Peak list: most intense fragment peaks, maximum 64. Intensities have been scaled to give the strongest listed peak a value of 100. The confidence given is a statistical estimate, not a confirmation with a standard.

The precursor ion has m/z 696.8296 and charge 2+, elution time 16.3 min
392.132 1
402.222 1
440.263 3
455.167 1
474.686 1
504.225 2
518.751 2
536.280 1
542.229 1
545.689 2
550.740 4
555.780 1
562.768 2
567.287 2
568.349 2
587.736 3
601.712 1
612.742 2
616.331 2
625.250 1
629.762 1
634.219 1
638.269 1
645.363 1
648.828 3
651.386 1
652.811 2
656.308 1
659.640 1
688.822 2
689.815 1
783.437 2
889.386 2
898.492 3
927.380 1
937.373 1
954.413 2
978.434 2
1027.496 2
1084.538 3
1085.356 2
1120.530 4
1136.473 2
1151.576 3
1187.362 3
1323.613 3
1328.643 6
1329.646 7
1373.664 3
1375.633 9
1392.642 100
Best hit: AFM[+15.9949]EDNTKPAPR
Confidence: 0.90
Modified residues: oxidation on M3
Formula: C59H93N17O20S
Calculated mass: 1391.6503 Da
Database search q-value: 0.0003
Protein: Olfactomedin-like protein 1 (OLFML1, Q6UWY5)
Location: 194-205
Precursor neutral mass: 1391.645 Da
Interpreted peaks: 440.263 = y4; 568.349 = y5; 651.386 = y6-H2O; 652.811 = y11-NH3^2; 783.437 = y7; 898.492 = y8

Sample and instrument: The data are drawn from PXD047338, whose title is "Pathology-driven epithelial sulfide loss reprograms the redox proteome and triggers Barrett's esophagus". Biological source: Homo sapiens. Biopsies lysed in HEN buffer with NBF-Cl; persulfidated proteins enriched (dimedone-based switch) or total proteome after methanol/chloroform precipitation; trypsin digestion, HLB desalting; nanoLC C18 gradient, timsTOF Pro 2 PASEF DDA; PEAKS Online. Sample details: material: esophageal biopsy. Digestion of the proteins employed trypsin. For these measurements the instrument was timsTOF Pro 2.